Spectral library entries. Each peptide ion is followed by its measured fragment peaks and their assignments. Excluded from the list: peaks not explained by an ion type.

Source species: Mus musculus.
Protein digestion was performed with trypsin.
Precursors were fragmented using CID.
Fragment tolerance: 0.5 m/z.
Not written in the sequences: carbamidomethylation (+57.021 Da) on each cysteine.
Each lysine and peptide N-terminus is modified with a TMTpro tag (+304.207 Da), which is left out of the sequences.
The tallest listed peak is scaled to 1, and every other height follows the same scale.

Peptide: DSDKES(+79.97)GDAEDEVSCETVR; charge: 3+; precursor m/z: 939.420
420.2,0.30 <b1>
622.3,0.69 <b3>
623.4,0.16 <b3 iso1>
627.1,0.78 <b6-H3PO4++>
712.8,0.91 <b8-H3PO4++>
751.3,0.16 <y6>
762.0,0.68 <b8++>
813.0,0.26 <b10-H3PO4++>
850.4,0.16 <y7>
870.9,1.00 <b11-H3PO4++>
919.6,0.45 <b11++>
961.5,0.18 <y8-H2O>
979.4,0.53 <y8>
980.4,0.33 <y8 iso1>
984.2,0.21 <b12++>
1094.3,0.20 <y9>
1098.4,0.31 <y16++>
1172.8,0.20 <b16-H3PO4++>
1223.5,0.24 <y10>
1294.4,0.51 <y11>
1466.5,0.16 <y13>
1467.5,0.15 <y13 iso1>
Probability correct: 0.95